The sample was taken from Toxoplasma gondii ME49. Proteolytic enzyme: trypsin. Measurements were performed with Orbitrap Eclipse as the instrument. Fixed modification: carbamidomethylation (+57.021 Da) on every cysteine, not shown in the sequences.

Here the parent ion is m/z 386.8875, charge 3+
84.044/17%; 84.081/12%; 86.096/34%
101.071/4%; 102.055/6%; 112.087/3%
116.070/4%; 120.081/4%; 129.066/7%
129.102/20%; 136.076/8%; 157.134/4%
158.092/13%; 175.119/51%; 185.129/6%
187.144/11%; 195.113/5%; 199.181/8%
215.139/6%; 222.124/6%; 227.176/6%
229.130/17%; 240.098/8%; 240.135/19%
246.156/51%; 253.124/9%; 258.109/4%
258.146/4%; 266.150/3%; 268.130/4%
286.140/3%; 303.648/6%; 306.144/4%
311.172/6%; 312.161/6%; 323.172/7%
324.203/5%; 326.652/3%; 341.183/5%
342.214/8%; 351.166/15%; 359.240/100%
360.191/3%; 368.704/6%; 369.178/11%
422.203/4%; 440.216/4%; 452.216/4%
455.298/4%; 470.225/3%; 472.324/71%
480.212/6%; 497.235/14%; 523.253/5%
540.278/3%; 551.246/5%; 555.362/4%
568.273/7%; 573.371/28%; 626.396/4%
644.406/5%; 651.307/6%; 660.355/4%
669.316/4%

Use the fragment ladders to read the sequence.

The precursor appears at m/z 386.8875 with charge 3+; its neutral mass is 1157.641 Da.

y ladder (C-terminus first), start = water + proton (19.018):
y1 175.119: +156.101 = R
y2 246.156: +71.037 = A
y3 359.240: +113.084 = L/I
y4 472.324: +113.084 = L/I
y5 573.371: +101.047 = T
y6 644.406: +71.035 = A
From the final y ion to the whole peptide (MH+): 514.24 = a stretch that the mass alone does not identify

The steps fix (514.24 Da)ATLLAR, where a mass stands for residues that they leave open. L is written for L/I.

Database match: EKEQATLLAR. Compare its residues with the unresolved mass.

EKEQ accounts for the 514.24 gap (calc. 514.239).
Whole peptide: calculated 1157.640 Da, measured 1157.641.

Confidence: 99%
Assignments:
m/z 84.044: imm E-H2O
m/z 84.081: imm K-NH3
m/z 86.096: imm L/I
m/z 101.071: imm Q
m/z 102.055: a1
m/z 112.087: imm R-NH3
m/z 157.134: internal-LA-CO
m/z 158.092: y1-NH3
m/z 175.119: y1
m/z 185.129: internal-LA
m/z 187.144: internal-TL-CO
m/z 199.181: internal-LL-CO
m/z 215.139: internal-TL
m/z 227.176: internal-LL
m/z 229.130: y2-NH3
m/z 240.098: internal-EQ-H2O
m/z 240.135: b2-H2O
m/z 246.156: y2
m/z 258.109: internal-EQ
m/z 258.146: b2
m/z 342.214: y3-NH3
m/z 359.240: y3
m/z 369.178: b3-H2O
m/z 455.298: y4-NH3
m/z 472.324: y4
m/z 497.235: b4-H2O
m/z 555.362: y5-H2O
m/z 568.273: b5-H2O
m/z 573.371: y5
m/z 626.396: y6-H2O
m/z 644.406: y6
m/z 669.316: b6-H2O